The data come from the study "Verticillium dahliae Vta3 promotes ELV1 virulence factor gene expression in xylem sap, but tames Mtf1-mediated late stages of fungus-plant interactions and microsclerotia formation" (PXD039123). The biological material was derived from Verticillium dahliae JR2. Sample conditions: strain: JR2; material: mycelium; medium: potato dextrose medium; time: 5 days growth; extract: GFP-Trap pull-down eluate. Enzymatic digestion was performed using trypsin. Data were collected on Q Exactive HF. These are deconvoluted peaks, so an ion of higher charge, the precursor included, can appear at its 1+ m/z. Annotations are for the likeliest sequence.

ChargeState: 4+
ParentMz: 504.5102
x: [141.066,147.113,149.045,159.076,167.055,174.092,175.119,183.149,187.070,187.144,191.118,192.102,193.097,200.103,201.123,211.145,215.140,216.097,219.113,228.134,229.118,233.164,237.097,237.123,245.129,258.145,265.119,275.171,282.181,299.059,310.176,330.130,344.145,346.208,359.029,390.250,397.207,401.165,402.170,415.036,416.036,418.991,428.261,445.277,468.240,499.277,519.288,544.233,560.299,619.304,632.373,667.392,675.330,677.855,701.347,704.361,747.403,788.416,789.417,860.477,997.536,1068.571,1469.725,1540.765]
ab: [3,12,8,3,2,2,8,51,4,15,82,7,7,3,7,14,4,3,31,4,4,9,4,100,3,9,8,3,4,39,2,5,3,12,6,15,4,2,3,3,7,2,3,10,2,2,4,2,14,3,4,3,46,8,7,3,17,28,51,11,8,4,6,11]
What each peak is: y1 (147.113), y3 (390.250), y4 (519.288), y5 (632.373), y6 (747.403), y7 (860.477), y8 (997.536), y8^2+ (499.277), y9 (1068.571), y12^2+ (677.855), y13 (1469.725), y14 (1540.765), b2 (265.119), a2 (237.123), internal PLA (282.181), internal PLAD (397.207)
Best match: TYPLADASQAHIDLESRK [0.99]
Mods: none
Elemental formula: C87H139N25O30
Calculated mass: 2014.0120 Da
Intensity explained: 28%
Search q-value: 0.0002
Precursor neutral mass: 2014.012 Da